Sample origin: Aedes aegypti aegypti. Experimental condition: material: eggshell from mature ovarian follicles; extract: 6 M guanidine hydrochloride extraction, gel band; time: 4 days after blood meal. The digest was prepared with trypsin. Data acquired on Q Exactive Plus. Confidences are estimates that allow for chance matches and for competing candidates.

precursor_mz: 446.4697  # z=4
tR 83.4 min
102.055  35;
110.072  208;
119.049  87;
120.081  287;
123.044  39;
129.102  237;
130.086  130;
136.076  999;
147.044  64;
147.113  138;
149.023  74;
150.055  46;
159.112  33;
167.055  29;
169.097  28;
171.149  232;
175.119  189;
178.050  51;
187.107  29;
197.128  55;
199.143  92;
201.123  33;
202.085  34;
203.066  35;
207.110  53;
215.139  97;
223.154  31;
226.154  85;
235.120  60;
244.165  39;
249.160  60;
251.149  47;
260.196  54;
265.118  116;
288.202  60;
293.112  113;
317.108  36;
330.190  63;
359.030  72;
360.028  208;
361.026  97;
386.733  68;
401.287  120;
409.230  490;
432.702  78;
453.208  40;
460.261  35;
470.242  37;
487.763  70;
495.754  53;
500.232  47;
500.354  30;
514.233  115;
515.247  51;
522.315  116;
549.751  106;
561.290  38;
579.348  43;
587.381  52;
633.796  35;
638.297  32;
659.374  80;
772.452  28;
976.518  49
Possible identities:
1. VVSDNM(+15.99)FSDLHIPHR: 0.99
Mass error: -1.2 ppm; Share of listed intensity explained: 33%; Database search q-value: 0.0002; From protein: Uncharacterized protein (5564694, A0A6I8U8Z2); Taxon: Aedes aegypti; Neutral mass: 1781.850 Da; Order not fixed by the main ion series: S3-N5, S8-D9, P13-H14
Assignments: 110.07 immonium H, 120.08 immonium F, 171.15 a(2)+, 175.12 y(1)+, 199.14 b(2)+, 317.11 int. SDN, 330.19 y(5)++, 386.73 y(6)++, 409.23 y(3)+, 453.21 int. SDLH, 487.76 y(8)++, 515.25 b(5)+, 522.32 y(4)+, 561.29 y(9)++, 659.37 y(5)+, 772.45 y(6)+